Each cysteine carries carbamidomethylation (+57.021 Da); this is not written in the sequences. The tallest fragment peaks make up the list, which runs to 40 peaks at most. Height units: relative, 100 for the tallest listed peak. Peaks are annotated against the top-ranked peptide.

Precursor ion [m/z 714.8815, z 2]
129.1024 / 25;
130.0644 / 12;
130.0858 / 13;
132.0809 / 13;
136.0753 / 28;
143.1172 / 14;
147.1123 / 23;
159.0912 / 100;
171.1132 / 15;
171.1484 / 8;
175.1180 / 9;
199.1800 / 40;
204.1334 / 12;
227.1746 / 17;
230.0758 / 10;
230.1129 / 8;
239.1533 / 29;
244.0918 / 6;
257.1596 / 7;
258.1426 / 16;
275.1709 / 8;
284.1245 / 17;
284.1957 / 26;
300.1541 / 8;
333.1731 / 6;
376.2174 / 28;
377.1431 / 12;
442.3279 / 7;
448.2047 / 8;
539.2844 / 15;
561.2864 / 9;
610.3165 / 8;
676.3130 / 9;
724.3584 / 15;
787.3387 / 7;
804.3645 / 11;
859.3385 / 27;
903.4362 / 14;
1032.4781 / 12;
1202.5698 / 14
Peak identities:
* 147.1123 = y1
* 204.1334 = y2
* 333.1731 = y3
* 448.2047 = y4
* 561.2864 = y5
* 676.3130 = y6
* 804.3645 = y7
* 903.4362 = y8
* 1032.4781 = y9
* 227.1746 = b2
* 284.1957 = b3
* 129.1024 = y1-H2O
* 130.0858 = y1-NH3
* 787.3387 = y7-NH3
* 199.1800 = a2
* 300.1541 = internal GLE
Call: LLGLEVQDLDEGK, probability 0.99
Modifications: none
Monoisotopic mass: 1427.7508 Da
Precursor mass error: -1.6 ppm
Bond coverage: 11 of 12
Measured neutral mass: 1427.748 Da
Specificity: one end was not made by the enzyme
Stretches of unproven order: none

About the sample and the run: Protease used: trypsin. Instrument of acquisition: Q Exactive.